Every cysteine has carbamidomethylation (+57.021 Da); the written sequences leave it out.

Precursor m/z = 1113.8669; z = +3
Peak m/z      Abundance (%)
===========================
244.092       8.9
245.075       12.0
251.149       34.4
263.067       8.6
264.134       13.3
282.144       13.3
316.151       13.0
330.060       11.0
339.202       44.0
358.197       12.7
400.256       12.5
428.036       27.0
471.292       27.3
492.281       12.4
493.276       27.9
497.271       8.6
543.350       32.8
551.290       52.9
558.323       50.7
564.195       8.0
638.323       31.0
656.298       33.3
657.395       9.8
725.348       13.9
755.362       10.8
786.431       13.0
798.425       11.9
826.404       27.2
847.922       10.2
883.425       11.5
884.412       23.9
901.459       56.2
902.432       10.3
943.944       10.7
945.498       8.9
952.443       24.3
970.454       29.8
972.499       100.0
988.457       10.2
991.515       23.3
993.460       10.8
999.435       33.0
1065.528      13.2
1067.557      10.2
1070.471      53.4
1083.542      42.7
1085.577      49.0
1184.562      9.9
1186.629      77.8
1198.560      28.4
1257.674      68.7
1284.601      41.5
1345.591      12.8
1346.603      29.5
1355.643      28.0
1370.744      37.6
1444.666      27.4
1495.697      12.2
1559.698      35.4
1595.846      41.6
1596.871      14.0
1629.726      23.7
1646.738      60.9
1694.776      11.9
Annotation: {"245.075": "internal DE", "251.149": "b2", "263.067": "internal DM(+15.99)", "316.151": "internal SID", "339.202": "internal PQL", "400.256": "y4-H3PO4", "471.292": "y5-H3PO4", "551.290": "b5", "558.323": "y6-H3PO4", "638.323": "b6", "656.298": "y6", "657.395": "y7-H3PO4", "725.348": "b7", "755.362": "y7", "786.431": "y8-H3PO4", "798.425": "y16-H3PO4^2+", "826.404": "b8", "883.425": "b9", "884.412": "y8", "901.459": "y9-H3PO4", "952.443": "b10-H2O", "970.454": "b10", "972.499": "y10-H3PO4", "999.435": "y9", "1065.528": "b11-H2O", "1070.471": "y10", "1083.542": "b11", "1085.577": "y11-H3PO4", "1186.629": "y12-H3PO4", "1198.560": "b12", "1257.674": "y13-H3PO4", "1284.601": "y12", "1345.591": "b13", "1355.643": "y13", "1370.744": "y14-H3PO4", "1444.666": "b14", "1495.697": "b15-CH4SO", "1559.698": "b15", "1595.846": "y16-H3PO4", "1646.738": "b16"}
Matches: {"HLSNVSSTGSIDM(+15.99)VDSPQLATLADEVSAS(+79.97)LAK": 0.90}
Precursor error: +6.0 ppm
Backbone bonds with an ion: 20 of 31
Measured neutral mass: 3338.579 Da

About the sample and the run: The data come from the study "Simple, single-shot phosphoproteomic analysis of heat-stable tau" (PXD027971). Species in the dataset: Macaca mulatta and Rattus norvegicus. Proteolysis was carried out with trypsin. For these measurements the instrument was Q Exactive.